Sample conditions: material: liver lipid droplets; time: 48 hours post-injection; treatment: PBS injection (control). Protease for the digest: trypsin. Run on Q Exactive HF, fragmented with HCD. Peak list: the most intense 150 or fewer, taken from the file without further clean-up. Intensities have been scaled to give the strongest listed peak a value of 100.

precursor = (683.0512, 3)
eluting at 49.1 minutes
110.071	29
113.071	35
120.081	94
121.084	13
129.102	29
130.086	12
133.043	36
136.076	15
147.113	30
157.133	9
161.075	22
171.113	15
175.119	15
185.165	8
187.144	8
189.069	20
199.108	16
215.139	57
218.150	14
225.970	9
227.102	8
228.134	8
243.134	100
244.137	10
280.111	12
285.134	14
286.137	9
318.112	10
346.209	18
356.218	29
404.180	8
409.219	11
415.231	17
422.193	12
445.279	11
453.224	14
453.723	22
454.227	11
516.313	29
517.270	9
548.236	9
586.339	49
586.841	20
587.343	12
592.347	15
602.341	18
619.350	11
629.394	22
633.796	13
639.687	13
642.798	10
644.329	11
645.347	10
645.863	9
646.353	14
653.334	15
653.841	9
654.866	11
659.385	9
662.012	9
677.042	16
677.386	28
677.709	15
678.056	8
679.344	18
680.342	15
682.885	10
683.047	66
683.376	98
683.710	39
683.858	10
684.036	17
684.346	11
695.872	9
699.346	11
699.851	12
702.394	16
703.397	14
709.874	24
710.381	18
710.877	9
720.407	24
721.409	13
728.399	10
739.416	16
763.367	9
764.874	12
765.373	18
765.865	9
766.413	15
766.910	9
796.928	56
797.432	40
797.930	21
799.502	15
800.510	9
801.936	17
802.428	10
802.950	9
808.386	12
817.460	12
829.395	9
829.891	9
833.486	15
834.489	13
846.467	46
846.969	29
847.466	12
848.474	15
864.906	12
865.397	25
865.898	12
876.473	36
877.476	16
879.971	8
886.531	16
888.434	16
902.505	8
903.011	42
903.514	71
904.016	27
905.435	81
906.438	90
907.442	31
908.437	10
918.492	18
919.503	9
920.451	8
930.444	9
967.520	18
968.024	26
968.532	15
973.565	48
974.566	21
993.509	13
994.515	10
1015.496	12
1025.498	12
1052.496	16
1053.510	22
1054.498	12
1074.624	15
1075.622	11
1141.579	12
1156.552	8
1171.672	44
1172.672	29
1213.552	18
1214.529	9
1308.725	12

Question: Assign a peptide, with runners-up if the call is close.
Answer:
1. LELVHFHPTSSGLLAVGAAK | 99%

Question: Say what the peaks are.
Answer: 110.071 = H immonium, 120.081 = F immonium, 121.084 = F immonium isotope, 129.102 = y1-H2O+, 130.086 = y1-NH3+, 147.113 = y1+, 171.113 = int. GL, 199.108 = int. PT, 215.139 = a2+, 218.150 = y2+, 228.134 = int. AVG, 243.134 = b2+, 244.137 = b2+ isotope, 285.134 = int. HF, 346.209 = y4+, 356.218 = b3+, 422.193 = int. HFH, 445.279 = y5+, 516.313 = y6+, 586.339 = y13++, 586.841 = y13++ isotope, 587.343 = y13++ 2nd isotope, 592.347 = b5+, 602.341 = y18+++, 629.394 = y7+, 644.329 = b12-H2O++, 645.863 = y14-H2O++, 646.353 = y14-NH3++, 653.334 = b12++, 653.841 = b12++ isotope, 654.866 = y14++, 677.042 = p-H2O+++, 683.047 = p+++, 683.376 = p+++ isotope, 683.710 = p+++ 2nd isotope, 709.874 = b13++, 710.381 = b13++ isotope, 710.877 = b13++ 2nd isotope, 728.399 = y15++, 739.416 = b6+, 766.413 = b14++, 766.910 = b14++ isotope, 796.928 = y16++, 797.432 = y16++ isotope, 797.930 = y16++ 2nd isotope, 799.502 = y9+, 800.510 = y9+ isotope, 801.936 = b15++, 846.467 = y17++, 846.969 = y17++ isotope, 847.466 = y17++ 2nd isotope, 848.474 = a7+, 876.473 = b7+, 877.476 = b7+ isotope, 879.971 = b17++, 886.531 = y10+, 903.011 = y18++, 903.514 = y18++ isotope, 904.016 = y18++ 2nd isotope, 967.520 = y19++, 968.024 = y19++ isotope, 968.532 = y19++ 2nd isotope, 973.565 = y11+, 974.566 = y11+ isotope, 1074.624 = y12+, 1075.622 = y12+ isotope, 1171.672 = y13+, 1172.672 = y13+ isotope, 1308.725 = y14+
Likely interfering peptide: IAHSPLTIC[Carbamidomethyl]FPEYTGPNK [z=3] - 409.219 = b4+, 415.231 = y4+, 679.344 = y6+, 720.407 = b7+, 808.386 = y7+, 833.486 = b8+, 905.435 = y8+